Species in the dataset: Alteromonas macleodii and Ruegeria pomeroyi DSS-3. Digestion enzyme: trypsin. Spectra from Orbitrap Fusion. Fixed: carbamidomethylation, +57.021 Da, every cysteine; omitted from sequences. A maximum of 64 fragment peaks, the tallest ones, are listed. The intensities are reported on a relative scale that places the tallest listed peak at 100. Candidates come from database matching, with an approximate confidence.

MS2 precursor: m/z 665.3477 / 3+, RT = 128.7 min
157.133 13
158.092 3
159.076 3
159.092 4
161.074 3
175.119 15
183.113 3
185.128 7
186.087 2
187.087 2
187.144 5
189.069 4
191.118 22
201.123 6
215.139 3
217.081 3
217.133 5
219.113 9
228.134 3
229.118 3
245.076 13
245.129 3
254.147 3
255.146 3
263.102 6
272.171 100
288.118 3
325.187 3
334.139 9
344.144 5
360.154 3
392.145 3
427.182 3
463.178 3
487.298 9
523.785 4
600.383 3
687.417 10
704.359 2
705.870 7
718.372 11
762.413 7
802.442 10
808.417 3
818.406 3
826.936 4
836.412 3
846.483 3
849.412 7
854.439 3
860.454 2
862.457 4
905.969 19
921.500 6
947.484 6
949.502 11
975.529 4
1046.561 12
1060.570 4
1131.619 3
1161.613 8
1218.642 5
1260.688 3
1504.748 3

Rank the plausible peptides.
AFDEVTLSGVEAFLKDPR
Probability: 99%
Close rivals: none

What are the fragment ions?
175.119 -> y1 +R | 272.171 -> y2 +P | 846.483 -> y7 | 975.529 -> y8 +E | 1131.619 -> y10 +GV | 1218.642 -> y11 +S | 219.113 -> b2 +AF | 334.139 -> b3 +D | 463.178 -> b4 +E | 158.092 -> y1-NH3 | 255.146 -> y2-NH3 | 191.118 -> a2 | 344.144 -> internal DEV | 392.145 -> internal FDE

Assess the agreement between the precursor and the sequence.
Calculated m/z: 665.3458; error: +2.8 ppm.

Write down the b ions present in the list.
b2, b3 and b4.

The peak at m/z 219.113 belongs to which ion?
For m/z 219.113, the assignment is b2: the first 2 residues (AF), charge 1+.